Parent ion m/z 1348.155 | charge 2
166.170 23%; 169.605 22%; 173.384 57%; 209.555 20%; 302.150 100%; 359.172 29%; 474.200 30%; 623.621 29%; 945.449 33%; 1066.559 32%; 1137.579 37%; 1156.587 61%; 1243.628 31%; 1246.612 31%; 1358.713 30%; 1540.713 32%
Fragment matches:
m/z 302.15: y2
m/z 359.17: y3
m/z 474.20: y4
m/z 945.45: y8
m/z 1137.58: y10-H2O
Best match: FLNAQAGDLSTYATSPIWSVVDGPW (prob. 60%)

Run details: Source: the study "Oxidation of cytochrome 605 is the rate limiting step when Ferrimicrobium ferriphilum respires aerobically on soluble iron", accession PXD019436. This sample is of Ferrimicrobium acidiphilum DSM 19497 origin. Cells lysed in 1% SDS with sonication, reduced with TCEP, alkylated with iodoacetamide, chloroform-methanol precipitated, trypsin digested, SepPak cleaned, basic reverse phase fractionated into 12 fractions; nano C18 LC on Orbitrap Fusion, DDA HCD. The sample: strain: DSM 19497; material: cells. The digestion used trypsin. MS instrument: Orbitrap Fusion | fragmentation: HCD.